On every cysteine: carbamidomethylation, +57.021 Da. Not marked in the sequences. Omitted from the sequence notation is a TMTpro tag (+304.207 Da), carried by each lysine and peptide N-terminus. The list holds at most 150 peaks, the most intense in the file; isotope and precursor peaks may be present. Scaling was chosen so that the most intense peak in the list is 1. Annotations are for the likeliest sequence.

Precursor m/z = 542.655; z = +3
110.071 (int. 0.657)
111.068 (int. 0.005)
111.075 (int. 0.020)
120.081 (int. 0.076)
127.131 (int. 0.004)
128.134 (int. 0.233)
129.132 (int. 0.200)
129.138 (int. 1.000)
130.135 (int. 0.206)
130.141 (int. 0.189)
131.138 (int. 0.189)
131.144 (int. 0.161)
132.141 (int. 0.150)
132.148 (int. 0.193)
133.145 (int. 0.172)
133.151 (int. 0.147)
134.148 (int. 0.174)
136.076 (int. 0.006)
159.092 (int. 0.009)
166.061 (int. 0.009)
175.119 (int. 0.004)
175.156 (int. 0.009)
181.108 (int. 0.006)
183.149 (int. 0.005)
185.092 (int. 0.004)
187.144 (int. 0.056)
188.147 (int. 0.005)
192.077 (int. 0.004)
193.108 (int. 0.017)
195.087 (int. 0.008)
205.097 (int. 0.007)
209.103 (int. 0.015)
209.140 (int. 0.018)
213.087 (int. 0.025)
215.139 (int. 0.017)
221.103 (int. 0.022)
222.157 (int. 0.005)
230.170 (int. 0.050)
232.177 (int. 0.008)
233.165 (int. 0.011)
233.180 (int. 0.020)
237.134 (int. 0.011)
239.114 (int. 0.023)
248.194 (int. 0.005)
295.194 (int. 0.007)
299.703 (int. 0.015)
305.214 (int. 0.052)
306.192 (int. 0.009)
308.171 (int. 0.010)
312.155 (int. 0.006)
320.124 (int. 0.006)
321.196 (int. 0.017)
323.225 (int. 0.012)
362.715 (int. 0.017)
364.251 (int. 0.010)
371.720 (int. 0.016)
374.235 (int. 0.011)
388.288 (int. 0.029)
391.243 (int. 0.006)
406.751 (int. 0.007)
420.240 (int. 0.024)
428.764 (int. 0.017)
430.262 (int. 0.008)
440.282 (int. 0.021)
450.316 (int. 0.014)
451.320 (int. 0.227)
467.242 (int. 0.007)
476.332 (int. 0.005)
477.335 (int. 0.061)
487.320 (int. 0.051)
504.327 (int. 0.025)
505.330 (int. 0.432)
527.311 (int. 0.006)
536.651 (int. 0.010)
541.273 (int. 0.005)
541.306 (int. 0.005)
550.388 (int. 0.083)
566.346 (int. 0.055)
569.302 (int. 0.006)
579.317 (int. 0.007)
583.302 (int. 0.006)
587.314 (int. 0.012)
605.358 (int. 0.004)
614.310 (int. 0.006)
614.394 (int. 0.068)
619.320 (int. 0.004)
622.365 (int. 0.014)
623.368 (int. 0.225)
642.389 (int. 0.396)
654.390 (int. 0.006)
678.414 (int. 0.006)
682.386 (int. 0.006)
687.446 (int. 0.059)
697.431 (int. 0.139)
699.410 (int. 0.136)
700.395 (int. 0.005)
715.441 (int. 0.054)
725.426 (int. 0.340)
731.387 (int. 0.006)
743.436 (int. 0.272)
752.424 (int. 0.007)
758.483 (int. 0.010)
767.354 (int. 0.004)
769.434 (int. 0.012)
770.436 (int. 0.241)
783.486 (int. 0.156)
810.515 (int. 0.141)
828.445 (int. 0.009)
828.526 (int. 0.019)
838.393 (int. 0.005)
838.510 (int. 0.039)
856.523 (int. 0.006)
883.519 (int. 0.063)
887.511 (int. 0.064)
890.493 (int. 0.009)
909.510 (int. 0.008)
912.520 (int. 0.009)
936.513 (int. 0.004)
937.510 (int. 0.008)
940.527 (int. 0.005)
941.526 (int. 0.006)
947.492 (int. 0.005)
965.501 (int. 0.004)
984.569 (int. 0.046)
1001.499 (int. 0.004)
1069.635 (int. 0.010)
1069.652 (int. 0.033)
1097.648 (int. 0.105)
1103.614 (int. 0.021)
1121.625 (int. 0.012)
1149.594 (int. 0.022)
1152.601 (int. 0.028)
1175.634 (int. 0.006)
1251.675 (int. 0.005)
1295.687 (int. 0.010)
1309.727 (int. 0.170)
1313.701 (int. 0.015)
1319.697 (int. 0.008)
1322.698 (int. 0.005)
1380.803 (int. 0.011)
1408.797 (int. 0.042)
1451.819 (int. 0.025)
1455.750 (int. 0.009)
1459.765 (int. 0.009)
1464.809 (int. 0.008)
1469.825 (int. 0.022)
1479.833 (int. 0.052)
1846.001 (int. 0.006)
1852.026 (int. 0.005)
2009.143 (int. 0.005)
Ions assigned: y1 +K (451.32); y2 +D (566.35); y3 +G (623.37); y4 +F (770.44); y5 +L (883.52); y6 +T (984.57); y7 +H (1121.63); b2 +SI (505.33); b3 +H (642.39); b4 +T (743.44); b5 +L (856.52); b5^2 (428.76); b8 +FGD (1175.63); y3-H2O (605.36); y4-H2O (752.42); y7-H2O (1103.61); b2-H2O (487.32); b4-H2O (725.43); b5-H2O (838.51); b8-H2O^2 (579.32); a1 (364.25); a2 (477.34); a3 (614.39); a4 (715.44); a5 (828.53); precursor-H2O^3 (536.65); internal TL-CO (187.14); internal FG (205.10); internal TL (215.14); internal HT-H2O (221.10); internal HT (239.11); internal FGD (320.12); H immonium (110.07); F immonium (120.08); intact tag (305.21); reporter (127.13); reporter (128.13); reporter (129.13); reporter (129.14); reporter (130.14); reporter (130.14); reporter (131.14); reporter (131.14); reporter (132.14); reporter (132.15); reporter (133.15); reporter (133.15); reporter (134.15); H immonium M+1 (111.08); internal TL-CO M+1 (188.15)
Ranking: {"SIHTLFGDK": "60%", "SLHTLFGDK": "35%"}
Observed mass: 1624.943 Da

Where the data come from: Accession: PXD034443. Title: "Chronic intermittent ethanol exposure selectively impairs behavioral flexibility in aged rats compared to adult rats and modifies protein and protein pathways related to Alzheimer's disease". Organism: Rattus norvegicus. Sample conditions: material: hippocampus; time: aged (70 weeks old at start); tmt mix: ethanol gavage and water gavage rats; fraction: 15. The peptides come from proteins digested with trypsin. For these measurements the instrument was Q Exactive HF.